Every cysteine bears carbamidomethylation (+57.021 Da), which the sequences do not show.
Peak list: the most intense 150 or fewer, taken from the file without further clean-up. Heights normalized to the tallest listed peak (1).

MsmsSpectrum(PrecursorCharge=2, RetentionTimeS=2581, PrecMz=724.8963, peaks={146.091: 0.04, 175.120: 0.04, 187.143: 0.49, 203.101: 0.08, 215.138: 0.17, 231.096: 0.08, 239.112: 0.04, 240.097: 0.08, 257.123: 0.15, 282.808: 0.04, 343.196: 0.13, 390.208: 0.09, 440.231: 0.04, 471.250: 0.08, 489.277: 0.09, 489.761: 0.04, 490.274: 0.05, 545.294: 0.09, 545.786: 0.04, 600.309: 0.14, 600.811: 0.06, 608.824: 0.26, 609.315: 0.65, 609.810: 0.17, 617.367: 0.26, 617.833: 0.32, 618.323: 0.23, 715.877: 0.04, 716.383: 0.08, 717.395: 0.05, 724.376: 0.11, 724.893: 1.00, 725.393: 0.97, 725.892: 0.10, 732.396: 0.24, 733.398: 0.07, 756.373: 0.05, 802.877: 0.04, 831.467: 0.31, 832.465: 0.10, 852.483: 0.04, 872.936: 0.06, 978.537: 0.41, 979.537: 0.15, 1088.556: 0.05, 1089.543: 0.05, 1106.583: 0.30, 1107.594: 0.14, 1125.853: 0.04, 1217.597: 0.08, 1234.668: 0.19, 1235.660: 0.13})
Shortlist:
* TIQQFVDKVQSR, probability 0.99
Elemental formula: C63H105N19O20
Calculated mass: 1447.7783 Da
Bonds covered: 9 of 11
Protein: Vitellogenin-6 (vit-6, P18948)
Position in protein: 424-435
Order taken from the database: T1-I2, Q10-S11
Identified fragments:
724.893 precursor²⁺
725.393 precursor²⁺ isotope
609.315 y10-NH3²⁺
187.143 a2
978.537 y8
617.833 y10²⁺
831.467 y7
1106.583 y9
617.367 y5
608.824 y10-H2O²⁺
732.396 y6
618.323 b5
1234.668 y10
215.138 b2
979.537 y8 isotope
257.123 QQ internal
1107.594 y9 isotope
600.309 b5-H2O
343.196 b3
832.465 y7 isotope
725.892 precursor²⁺ 2nd isotope
545.294 y9-NH3²⁺
390.208 y3
489.277 y4
716.383 precursor-NH3²⁺
471.250 b4
733.398 y6 isotope
717.395 b6
175.120 y1
489.761 y8²⁺
715.877 precursor-H2O²⁺

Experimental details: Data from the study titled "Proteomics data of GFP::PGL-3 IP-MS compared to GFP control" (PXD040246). This one is from Caenorhabditis elegans. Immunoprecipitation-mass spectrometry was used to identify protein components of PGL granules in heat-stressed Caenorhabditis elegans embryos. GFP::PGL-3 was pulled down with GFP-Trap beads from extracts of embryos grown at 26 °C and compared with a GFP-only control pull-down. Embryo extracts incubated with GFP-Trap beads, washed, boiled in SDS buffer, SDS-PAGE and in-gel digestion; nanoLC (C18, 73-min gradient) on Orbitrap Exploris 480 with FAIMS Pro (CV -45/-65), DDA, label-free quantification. Recorded for this sample: material: embryos; treatment: heat stress (26 °C); extract: GFP-Trap immunoprecipitation. The protein sample was treated with trypsin for digestion. The spectra come from Orbitrap Exploris 480, and fragmentation was by HCD.